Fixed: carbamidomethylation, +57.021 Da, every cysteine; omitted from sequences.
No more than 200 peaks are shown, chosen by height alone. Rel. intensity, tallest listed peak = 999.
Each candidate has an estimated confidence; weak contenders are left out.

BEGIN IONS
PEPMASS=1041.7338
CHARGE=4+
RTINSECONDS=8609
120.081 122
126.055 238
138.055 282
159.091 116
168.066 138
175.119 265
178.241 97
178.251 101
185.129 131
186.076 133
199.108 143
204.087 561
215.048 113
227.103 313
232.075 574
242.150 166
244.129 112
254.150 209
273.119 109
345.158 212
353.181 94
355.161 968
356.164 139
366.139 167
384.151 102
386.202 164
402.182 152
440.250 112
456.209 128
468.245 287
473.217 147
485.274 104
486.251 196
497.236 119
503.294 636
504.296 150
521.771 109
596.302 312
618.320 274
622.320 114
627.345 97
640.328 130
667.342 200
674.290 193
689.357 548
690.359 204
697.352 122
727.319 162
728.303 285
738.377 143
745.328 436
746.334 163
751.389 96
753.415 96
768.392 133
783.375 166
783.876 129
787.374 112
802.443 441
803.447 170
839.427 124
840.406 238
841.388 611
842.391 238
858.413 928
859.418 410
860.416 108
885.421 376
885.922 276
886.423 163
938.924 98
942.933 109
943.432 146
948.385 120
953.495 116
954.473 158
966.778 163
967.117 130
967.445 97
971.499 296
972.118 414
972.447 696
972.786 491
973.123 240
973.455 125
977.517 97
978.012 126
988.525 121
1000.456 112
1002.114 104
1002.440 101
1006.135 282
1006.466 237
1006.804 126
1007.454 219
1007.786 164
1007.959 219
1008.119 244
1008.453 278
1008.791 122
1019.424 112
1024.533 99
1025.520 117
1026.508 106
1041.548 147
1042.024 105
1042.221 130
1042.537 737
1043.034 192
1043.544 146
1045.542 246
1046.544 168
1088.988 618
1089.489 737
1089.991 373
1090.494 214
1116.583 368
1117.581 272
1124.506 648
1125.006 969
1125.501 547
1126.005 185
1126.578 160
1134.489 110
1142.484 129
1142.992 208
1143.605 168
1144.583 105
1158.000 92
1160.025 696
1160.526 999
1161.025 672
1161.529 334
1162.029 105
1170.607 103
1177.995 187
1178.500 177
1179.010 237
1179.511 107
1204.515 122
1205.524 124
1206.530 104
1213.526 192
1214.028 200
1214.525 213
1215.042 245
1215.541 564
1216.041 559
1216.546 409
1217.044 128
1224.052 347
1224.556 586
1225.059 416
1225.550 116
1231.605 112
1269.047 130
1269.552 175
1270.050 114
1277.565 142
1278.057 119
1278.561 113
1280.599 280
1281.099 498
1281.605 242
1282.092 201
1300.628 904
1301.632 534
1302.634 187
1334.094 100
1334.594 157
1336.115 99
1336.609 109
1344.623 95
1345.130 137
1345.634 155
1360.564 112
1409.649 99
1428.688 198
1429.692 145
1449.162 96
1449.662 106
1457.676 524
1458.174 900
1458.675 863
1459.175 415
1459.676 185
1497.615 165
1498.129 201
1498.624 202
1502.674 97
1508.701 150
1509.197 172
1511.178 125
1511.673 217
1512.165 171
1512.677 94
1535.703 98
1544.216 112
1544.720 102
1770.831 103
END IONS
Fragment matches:
175.119: y1
503.294: y4
618.320: y5
689.357: y6
802.443: y7
988.525: y8
1045.542: y9
1116.583: y10
1231.605: y11
938.924: y16^2
1142.484: y19^2
1213.526: y21^2
1277.565: y22^2
1334.094: y23^2
1511.178: y26^2
232.075: b2
345.158: b3
473.217: b4
674.290: b6
745.328: b7
858.413: b8
971.499: b9
486.251: y8-NH3^2
1502.674: y13-NH3
1204.515: y21-H2O^2
1269.047: y22-NH3^2
727.319: b7-H2O
728.303: b7-NH3
840.406: b8-H2O
841.388: b8-NH3
953.495: b9-H2O
954.473: b9-NH3
1024.533: b10-H2O
273.119: internal NSA
355.161: internal PEQ
386.202: internal NSAI
402.182: internal CLQ
456.209: internal TPEQ
468.245: internal PEQL
596.302: internal PEQLQ
667.342: internal PEQLQA
120.081: imm(F)
159.091: imm(W)
356.164: internal PEQ M+1
504.296: y4 M+1
690.359: y6 M+1
746.334: b7 M+1
803.447: y7 M+1
842.391: b8-NH3 M+1
859.418: b8 M+1
860.416: b8 M+2
1046.544: y9 M+1
1117.581: y10 M+1
1142.992: y19^2 M+1
1214.028: y21^2 M+1
1214.525: y21^2 M+2
1269.552: y22-NH3^2 M+1
1270.050: y22-NH3^2 M+2
1278.057: y22^2 M+1
1278.561: y22^2 M+2
1334.594: y23^2 M+1
1511.673: y26^2 M+1
1512.165: y26^2 M+2
1512.677: y26^2 M+3
Best hit: ACLQNSAIIATPEQLQAAYEDGFH[+15.9949]QCDAGWLADQTVR
Match probability: 50%
Other contenders: ACLQNSAIIATP[+15.9949]EQLQAAYEDGFHQCDAGWLADQTVR (15%); something unlisted (35%)

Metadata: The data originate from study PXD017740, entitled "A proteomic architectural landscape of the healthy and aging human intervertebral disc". Sample source (organism): Homo sapiens. Experimental condition: material: intervertebral disc; extract: 4M guanidine hydrochloride extract, tryptic peptides; fraction: high pH reversed-phase fraction 2. The protein sample was treated with trypsin for digestion. Fragmentation was carried out by HCD, with Orbitrap Fusion Lumos as the instrument.